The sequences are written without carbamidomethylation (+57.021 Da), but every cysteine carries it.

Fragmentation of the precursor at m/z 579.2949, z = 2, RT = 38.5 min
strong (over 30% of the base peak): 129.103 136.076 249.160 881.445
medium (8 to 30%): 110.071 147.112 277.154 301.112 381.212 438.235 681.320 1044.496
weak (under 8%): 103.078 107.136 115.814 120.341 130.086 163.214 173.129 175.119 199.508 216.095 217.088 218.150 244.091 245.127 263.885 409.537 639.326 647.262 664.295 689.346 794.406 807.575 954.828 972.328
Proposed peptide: IYSLNEGYAK [99%]
Mods: none; Chemical formula: C53H80N12O17; Theoretical neutral mass: 1156.5764 Da; Mass error: -1.0 ppm; Cleavages seen: 8 of 9; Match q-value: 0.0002; Protein match: Fructose-1,6-bisphosphatase isozyme 2 (FBP2, O00757); Location: 209-218; Organism: Homo sapiens; Neutral mass: 1156.575 Da; Residues whose order the peaks leave open: N5-E6
Ions assigned: {"imm. Y": 136.076, "a2": 249.160, "y8": 881.445, "y1-H2O": 129.103, "y9": 1044.496, "y4": 438.235, "y1": 147.112, "b2": 277.154, "y6": 681.320, "y3": 381.212, "NEG internal": 301.112, "y2": 218.150, "y1-NH3": 130.086, "NE internal": 244.091, "y7": 794.406, "y6-NH3": 664.295}

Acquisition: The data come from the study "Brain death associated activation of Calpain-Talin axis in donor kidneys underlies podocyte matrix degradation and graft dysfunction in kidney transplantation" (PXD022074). The biological source of the sample is Homo sapiens. Experimental condition: run type: fraction series; material: kidney cortex biopsy, pooled; fraction: gel slice 14. Digestion was done with trypsin. The mass spectrometer was Q Exactive HF.